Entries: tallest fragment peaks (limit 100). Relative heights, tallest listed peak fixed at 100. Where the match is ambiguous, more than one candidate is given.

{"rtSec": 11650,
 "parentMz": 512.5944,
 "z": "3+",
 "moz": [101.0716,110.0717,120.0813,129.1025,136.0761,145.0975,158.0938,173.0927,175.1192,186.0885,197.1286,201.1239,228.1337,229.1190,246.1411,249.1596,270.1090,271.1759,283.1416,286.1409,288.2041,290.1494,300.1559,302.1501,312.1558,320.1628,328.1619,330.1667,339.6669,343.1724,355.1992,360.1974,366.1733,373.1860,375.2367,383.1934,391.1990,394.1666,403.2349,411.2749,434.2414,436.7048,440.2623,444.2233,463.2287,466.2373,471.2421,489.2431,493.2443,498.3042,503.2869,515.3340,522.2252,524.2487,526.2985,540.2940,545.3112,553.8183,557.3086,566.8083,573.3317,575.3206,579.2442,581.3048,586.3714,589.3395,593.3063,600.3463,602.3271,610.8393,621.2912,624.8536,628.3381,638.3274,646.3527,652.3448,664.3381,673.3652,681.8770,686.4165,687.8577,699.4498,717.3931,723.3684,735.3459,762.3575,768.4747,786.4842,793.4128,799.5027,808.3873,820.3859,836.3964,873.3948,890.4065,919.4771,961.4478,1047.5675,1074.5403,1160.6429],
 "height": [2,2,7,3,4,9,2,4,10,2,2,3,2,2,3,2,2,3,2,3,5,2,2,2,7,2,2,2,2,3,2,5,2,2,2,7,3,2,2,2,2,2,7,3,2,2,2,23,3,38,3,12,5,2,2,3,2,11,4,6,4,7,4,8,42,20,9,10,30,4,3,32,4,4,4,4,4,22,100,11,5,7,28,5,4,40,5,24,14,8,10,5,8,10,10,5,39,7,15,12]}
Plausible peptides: {"ATFAALAQC[Carbamidomethyl]LENAR": "99%"}
Modifications: carbamidomethylation on C9; Mass error: +3.4 ppm; Matched intensity: 27%; Backbone bonds with an ion: 11 of 13; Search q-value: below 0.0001
Interpreted peaks:
- 101.0716: Imm-Q
- 120.0813: Imm-F
- 145.0975: a2+
- 158.0938: y1-NH3+
- 173.0927: b2+
- 175.1192: y1+
- 290.1494: int(FAA)
- 302.1501: b3-H2O+
- 320.1628: b3+
- 343.1724: y3-NH3+
- 360.1974: y3+
- 373.1860: b4-H2O+
- 391.1990: b4+
- 403.2349: int(FAAL)
- 436.7048: y7-H2O++
- 444.2233: b5-H2O+
- 489.2431: y4+
- 557.3086: b6-H2O+
- 575.3206: b6+
- 602.3271: y5+
- 646.3527: b7+
- 762.3575: y6+
- 873.3948: y7-NH3+
- 961.4478: y8+
- 1074.5403: y9+

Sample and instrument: Organisms in this study: Homo sapiens and Toxoplasma gondii RH. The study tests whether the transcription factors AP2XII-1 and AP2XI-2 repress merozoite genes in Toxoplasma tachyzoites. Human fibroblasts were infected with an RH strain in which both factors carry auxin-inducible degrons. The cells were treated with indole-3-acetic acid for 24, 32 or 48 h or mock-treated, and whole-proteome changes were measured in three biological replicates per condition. Sample details: strain: RH AP2XII-1 mAID / AP2XI-2 mAID; material: infected human foreskin fibroblast cells; genotype: AP2XII-1 and AP2XI-2 conditional double knockdown (auxin-inducible degron); treatment: indole-3-acetic acid (AP2 depletion); time: 48 h; medium: DMEM with 10% fetal bovine serum. Digestion of the proteins employed trypsin. What were the spectra measured on? Q Exactive HF.